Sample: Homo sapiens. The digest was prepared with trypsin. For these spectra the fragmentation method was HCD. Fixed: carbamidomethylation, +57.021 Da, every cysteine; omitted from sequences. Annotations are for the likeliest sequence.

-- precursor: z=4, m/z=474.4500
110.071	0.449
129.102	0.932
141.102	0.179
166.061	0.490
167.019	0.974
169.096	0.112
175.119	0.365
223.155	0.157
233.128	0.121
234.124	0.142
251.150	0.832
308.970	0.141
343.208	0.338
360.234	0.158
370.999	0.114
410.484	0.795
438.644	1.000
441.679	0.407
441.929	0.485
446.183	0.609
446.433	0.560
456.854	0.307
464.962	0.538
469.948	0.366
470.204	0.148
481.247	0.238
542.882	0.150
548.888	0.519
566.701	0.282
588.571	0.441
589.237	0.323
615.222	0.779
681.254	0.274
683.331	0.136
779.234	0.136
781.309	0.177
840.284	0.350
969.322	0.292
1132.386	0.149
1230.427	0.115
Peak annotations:
110.071 immonium H
129.102 y1-18
223.155 a2
251.150 b2
446.183 y14(4+)
446.433 y14(4+) M+1
469.948 precursor-18(4+)
470.204 precursor-17(4+)
548.888 y13(3+)
566.701 y8(2+)
615.222 y9(2+)
840.284 y6
969.322 y7
1132.386 y8
Leading candidate: IHTGEKPYECN(+0.98)ECEK (probable)
Calculated monoisotopic mass: 1893.7873 Da
Intensity explained: 43%
Backbone bonds with an ion: 6 of 14
Taxon: Homo sapiens
Precursor neutral mass: 1893.771 Da